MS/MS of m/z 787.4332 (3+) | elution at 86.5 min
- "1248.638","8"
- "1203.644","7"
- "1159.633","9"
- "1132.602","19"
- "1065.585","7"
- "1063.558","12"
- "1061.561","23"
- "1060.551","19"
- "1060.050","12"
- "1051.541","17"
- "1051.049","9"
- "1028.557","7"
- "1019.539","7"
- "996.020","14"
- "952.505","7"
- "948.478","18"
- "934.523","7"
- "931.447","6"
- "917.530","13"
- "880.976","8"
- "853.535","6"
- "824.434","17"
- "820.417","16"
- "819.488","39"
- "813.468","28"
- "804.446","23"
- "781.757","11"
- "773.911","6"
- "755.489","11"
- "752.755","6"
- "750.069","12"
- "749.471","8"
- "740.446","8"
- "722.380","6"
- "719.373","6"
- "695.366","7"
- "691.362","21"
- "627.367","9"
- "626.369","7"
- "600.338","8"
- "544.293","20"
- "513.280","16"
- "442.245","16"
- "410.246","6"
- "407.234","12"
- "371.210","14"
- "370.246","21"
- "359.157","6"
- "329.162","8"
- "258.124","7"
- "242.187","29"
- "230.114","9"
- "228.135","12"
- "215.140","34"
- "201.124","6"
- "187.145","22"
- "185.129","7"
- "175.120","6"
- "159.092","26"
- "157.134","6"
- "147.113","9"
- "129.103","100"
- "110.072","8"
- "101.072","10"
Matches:
1. LKQTEITSATQNQLLFHM[Oxidation]LK: 99%
PTMs: oxidation on M18; Calculated mass: 2359.2570 Da; Error: +8.8 ppm; Matched intensity: 51%; Backbone bonds with an ion: 13 of 19; Observed mass: 2359.278 Da
Interpreted peaks: y1 +K (147.113); y3 +M[Oxidation]L (407.234); y4 +H (544.293); y5 +F (691.362); y6 +L (804.446); y7 +L (917.530); y9 +NQ (1159.633); y13++ (773.911); y14++ +T (824.434); y15++ +I (880.976); y17++ +TE (996.020); y18++ +Q (1060.050); b2 +LK (242.187); b3 +Q (370.246); b5 +TE (600.338); b13++ (722.380); b18++ (1051.049); y1-H2O (129.103); y5-CH4SO (627.367); y6-CH4SO (740.446); y7-CH4SO (853.535); y8-NH3 (1028.557); y18-NH3++ (1051.541); b8-H2O++ (442.245); prec-NH3+++ (781.757); int(QTE) (359.157); Imm-Q (101.072); Imm-H (110.072); y18++ M+1 (1060.551)

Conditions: Organism(s): Homo sapiens. Sample details: strain: SH-SY5Y; material: cells; genotype: tetracycline-inducible TrkA expression, induced; treatment: NGF, unstimulated control (SILAC mix); method: Q Exactive, triple SILAC labelling; extract: TrkA interactome pull-down; silac time points: 0, 5, 10 min. Cleavage enzyme: trypsin. Ions fragmented via HCD.